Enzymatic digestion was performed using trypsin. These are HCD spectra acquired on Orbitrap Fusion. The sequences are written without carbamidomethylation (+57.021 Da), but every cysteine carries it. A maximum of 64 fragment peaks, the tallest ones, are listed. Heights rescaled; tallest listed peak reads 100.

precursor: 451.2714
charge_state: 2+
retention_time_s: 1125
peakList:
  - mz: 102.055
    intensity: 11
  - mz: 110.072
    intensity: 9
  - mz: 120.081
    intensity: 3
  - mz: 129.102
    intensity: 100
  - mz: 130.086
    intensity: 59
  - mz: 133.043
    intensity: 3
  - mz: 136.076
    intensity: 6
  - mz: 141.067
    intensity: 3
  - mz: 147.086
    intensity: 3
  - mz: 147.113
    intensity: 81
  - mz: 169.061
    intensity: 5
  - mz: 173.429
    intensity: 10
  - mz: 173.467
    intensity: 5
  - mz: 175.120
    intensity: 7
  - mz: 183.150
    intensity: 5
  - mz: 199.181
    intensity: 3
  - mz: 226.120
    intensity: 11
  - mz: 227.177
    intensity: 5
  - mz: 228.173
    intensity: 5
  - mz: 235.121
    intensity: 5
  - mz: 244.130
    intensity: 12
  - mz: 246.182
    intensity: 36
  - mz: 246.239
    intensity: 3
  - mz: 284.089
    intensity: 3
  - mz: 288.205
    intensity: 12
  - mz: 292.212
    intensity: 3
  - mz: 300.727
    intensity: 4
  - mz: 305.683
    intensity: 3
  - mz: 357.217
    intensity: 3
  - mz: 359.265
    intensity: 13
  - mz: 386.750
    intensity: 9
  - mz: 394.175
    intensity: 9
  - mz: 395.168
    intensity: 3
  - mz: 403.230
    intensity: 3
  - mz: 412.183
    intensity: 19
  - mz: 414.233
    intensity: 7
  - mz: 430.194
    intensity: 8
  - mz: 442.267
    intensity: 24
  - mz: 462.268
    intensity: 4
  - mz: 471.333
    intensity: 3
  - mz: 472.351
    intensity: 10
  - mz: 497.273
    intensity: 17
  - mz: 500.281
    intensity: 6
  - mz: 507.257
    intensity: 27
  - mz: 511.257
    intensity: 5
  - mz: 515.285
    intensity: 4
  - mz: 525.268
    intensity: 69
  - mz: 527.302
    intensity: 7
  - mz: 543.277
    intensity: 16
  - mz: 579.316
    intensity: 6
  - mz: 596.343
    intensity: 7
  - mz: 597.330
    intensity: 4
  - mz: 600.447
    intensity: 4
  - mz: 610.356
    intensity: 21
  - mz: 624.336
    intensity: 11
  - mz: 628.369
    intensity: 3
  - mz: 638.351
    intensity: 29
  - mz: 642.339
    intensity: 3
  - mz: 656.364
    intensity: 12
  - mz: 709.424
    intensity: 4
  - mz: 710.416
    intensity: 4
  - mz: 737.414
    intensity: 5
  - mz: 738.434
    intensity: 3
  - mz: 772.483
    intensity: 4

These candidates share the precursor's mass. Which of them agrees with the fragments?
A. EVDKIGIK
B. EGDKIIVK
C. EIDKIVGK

Candidate B. The b and y ions that match come to 4 for A, 10 for B and 3 for C.

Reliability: 99%
Peaks accounted for:
ion	m/z
y1	147.113
y2	246.182
y3	359.265
y4	472.351
y5	600.447
y5 2+	300.727
y7 2+	386.750
b4	430.194
b5	543.277
b6	656.364
y1-H2O	129.102
y1-NH3	130.086
y2-H2O	228.173
y5-NH3 2+	292.212
b2-H2O	169.061
b3-H2O	284.089
b4-H2O	412.183
b5-H2O	525.268
b6-H2O	638.351
b7-H2O	737.414
a1	102.055
a5	515.285
a6	628.369
parent-H2O 2+	442.267
internal-II-CO	199.181
internal-II	227.177
internal-DK	244.130
internal-DKI	357.217
internal-GDKI	414.233